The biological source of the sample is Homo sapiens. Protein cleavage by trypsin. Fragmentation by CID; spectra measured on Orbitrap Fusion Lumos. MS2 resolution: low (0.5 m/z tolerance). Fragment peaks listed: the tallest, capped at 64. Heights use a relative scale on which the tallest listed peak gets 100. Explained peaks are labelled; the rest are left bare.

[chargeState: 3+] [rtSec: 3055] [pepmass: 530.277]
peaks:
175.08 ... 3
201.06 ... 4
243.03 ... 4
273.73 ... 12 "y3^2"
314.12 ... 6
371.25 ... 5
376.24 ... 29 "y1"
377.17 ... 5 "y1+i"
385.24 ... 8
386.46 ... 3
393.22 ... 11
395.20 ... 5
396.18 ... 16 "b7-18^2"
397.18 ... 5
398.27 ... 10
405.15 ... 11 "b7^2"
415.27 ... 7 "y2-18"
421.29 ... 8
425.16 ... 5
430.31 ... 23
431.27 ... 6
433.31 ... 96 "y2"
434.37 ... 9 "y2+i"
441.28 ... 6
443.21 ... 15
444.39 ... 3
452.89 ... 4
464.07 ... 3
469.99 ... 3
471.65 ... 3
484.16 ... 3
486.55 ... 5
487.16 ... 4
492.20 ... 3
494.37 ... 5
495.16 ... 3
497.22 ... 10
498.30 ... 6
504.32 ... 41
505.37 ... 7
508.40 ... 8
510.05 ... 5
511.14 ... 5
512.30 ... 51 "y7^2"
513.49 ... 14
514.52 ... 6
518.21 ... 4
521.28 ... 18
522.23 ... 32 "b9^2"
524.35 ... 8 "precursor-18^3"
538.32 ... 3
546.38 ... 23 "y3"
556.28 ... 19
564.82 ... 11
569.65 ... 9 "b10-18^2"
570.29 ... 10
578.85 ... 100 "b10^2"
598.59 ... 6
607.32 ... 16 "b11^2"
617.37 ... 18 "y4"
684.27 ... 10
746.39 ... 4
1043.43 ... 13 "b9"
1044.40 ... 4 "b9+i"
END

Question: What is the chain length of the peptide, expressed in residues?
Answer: The peptide is 12 residues long.

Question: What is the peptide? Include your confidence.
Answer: QLGHEEDYALGK[TMT6plex]
Confidence in the match: very high, 99%

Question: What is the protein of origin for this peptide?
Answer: Beta-adrenergic receptor kinase 1 (GRK2, P25098), residues 546 to 557 (other genes whose proteins hold it: 1).

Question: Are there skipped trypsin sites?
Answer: Missed sites: 0.

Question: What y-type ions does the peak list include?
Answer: y1, y2, y3, y4 and y7.

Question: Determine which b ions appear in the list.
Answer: b7, b9, b10 and b11.